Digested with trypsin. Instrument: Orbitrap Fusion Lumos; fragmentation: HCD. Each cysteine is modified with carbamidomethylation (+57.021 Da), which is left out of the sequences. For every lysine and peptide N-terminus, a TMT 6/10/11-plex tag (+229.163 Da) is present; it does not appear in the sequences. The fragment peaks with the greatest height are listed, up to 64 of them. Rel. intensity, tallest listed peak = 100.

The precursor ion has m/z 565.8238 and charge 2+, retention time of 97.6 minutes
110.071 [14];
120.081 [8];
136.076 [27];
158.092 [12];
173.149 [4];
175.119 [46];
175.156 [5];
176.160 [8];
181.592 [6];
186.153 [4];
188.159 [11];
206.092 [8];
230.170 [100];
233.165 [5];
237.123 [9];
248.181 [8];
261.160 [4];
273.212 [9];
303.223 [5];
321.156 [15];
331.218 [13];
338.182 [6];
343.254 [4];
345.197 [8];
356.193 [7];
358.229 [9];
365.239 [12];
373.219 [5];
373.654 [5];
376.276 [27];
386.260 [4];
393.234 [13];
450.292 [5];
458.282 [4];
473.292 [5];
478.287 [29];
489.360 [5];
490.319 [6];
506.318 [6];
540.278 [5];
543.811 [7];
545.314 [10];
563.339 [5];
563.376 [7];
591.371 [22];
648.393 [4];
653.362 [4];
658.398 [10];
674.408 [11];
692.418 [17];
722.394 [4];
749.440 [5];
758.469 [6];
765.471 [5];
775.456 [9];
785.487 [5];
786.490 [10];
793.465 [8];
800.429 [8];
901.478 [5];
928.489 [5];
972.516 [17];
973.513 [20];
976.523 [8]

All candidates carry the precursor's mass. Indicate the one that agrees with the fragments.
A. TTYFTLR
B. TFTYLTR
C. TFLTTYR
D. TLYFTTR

Candidate C: TFLTTYR. Counting the matched b and y ions gives 3 for A, 5 for B, 10 for C and 3 for D.

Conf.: almost certain, 99%
Explained peaks: 175.119 [y1], 338.182 [y2], 540.278 [y4], 653.362 [y5], 800.429 [y6], 331.218 [b1], 478.287 [b2], 591.371 [b3], 692.418 [b4], 793.465 [b5], 158.092 [y1-NH3], 321.156 [y2-NH3], 674.408 [b4-H2O], 775.456 [b5-H2O], 303.223 [a1], 450.292 [a2], 563.376 [a3], 765.471 [a5], 120.081 [F immonium], 136.076 [Y immonium], 230.170 [tag ion]
Likely also present: DISLVPTR/2 at m/z 565.34, with 373.219 [y3], 458.282 [b2], 545.314 [b3], 658.398 [b4], 785.487 [y7]